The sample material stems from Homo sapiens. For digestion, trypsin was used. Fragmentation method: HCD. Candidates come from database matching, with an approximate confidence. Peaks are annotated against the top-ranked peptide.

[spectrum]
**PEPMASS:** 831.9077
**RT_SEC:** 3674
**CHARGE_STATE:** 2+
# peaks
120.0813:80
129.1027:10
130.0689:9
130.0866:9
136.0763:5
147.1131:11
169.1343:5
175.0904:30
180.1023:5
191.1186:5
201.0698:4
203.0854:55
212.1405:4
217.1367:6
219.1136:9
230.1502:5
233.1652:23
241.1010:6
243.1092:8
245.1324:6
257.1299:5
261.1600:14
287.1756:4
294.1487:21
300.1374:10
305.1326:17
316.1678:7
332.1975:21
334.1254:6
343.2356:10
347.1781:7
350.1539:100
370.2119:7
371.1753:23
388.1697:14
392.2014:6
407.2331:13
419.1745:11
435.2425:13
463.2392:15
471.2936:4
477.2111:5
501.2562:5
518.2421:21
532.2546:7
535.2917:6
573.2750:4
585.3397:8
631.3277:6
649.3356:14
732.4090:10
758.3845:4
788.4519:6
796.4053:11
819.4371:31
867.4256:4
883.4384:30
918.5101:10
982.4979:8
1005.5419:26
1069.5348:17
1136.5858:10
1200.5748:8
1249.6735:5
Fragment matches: [(147.1131, "y1"), (294.1487, "y2"), (407.2331, "y3"), (535.2917, "y4"), (649.3356, "y5"), (796.4053, "y6"), (883.4384, "y7"), (982.4979, "y8"), (1069.5348, "y9"), (1200.5748, "y10"), (203.0854, "b2"), (350.1539, "b3"), (463.2392, "b4"), (129.1027, "y1-H2O"), (130.0866, "y1-NH3"), (230.1502, "y2-CH4SO"), (343.2356, "y3-CH4SO"), (471.2936, "y4-CH4SO"), (585.3397, "y5-CH4SO"), (732.4090, "y6-CH4SO"), (819.4371, "y7-CH4SO"), (918.5101, "y8-CH4SO"), (1005.5419, "y9-CH4SO"), (1136.5858, "y10-CH4SO"), (175.0904, "a2"), (435.2425, "a4"), (191.1186, "int AF-CO"), (217.1367, "int LM-CO"), (219.1136, "int AF"), (233.1652, "int FL-CO"), (243.1092, "int NQ"), (245.1324, "int LM"), (261.1600, "int FL"), (332.1975, "int AFL"), (392.2014, "int FLM"), (477.2111, "int SFNQ"), (120.0813, "F immonium")]
Ranking:
#1 MAFLMSVSFNQLM(+15.99)K 99%
Backbone bonds with an ion: 12 of 13
From protein: Glucokinase regulatory protein (GCKR, Q14397)
Taxon: Homo sapiens
Precursor neutral mass: 1661.801 Da
Order taken from the database: M1-A2